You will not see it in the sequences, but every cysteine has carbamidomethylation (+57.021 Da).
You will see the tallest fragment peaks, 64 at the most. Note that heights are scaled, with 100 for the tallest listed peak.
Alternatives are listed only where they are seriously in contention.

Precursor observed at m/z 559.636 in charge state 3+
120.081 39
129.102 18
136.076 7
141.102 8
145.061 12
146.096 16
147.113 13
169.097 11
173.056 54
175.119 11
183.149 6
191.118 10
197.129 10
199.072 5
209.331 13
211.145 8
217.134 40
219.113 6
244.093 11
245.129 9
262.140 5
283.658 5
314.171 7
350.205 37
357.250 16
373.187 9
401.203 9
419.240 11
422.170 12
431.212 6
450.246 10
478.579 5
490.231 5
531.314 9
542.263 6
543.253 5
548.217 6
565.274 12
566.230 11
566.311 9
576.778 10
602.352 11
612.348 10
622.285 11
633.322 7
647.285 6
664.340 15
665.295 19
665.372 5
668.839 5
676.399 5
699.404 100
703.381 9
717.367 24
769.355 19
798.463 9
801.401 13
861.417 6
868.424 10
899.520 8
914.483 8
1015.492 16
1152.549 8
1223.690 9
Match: FADTMVITVPASSPIK
Probability: 99%
Modified residues: none
Calculated monoisotopic mass: 1675.8855 Da
Matched intensity: 37%
Source protein: Probable extra-cytoplasmic solute receptor,putative component of transport system, tripartite tricarboxylate transport (TTT) family (H16_A3718, Q0K5E7)
Species: Cupriavidus necator
Observed mass: 1675.886 Da
Termini: one end was not made by the enzyme
Order not shown by the fragments: F1-A2, D3-M5, T8-V9, P14-I15
Peak assignments: y(1) 147.113, y(3) 357.250, y(5) 531.314, y(6) 602.352, y(7) 699.404, y(7)++ 350.205, y(9) 899.520, b(2) 219.113, b(5) 566.230, b(6) 665.295, y(1)-H2O 129.102, b(5)-H2O 548.217, b(6)-H2O 647.285, b(8)-H2O 861.417, a(2) 191.118, Imm-F 120.081

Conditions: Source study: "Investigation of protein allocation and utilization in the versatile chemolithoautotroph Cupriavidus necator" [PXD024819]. Sample organism: Cupriavidus necator H16. Cleaved with trypsin. The mass spectrometer used was Q Exactive HF, with HCD as the fragmentation method.